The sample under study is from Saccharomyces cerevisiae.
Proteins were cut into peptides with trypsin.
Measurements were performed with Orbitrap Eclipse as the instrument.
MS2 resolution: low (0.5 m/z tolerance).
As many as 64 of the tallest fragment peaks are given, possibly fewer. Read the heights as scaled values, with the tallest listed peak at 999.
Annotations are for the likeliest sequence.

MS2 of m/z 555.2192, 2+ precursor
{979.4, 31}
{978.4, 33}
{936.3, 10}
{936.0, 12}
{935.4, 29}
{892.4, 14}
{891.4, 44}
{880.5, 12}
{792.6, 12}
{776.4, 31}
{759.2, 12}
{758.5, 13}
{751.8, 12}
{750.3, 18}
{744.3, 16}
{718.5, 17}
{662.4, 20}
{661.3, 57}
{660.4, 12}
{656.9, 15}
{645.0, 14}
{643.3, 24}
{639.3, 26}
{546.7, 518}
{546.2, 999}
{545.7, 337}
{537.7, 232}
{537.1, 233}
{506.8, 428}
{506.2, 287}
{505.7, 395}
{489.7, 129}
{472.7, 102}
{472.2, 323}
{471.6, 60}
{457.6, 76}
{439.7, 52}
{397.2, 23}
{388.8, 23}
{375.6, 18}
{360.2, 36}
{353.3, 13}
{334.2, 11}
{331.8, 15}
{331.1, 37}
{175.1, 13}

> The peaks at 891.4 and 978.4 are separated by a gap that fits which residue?
For a gap of 87.0, the match is serine (S), with residue mass 87.0.

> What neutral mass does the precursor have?
Computed: 1108.424 Da. Method: (m/z − 1.00728) × 2.

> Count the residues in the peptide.
A total of 9 residues.

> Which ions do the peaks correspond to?
175.1: y1
661.3: y5
776.4: y6
388.8: y6++
891.4: y7
978.4: y8
489.7: y8++
935.4: b8
506.2: y4-H2O
546.2: parent-H2O++
662.4: y5 M+1
892.4: y7 M+1

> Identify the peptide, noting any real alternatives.
MSDDHGYER (0.99)

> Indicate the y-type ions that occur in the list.
y1, y5, y6, y7 and y8.

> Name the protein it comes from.
Serine/arginine (SR)-type shuttling mRNA binding protein HRB1 (HRB1, P38922), residues 26 to 34.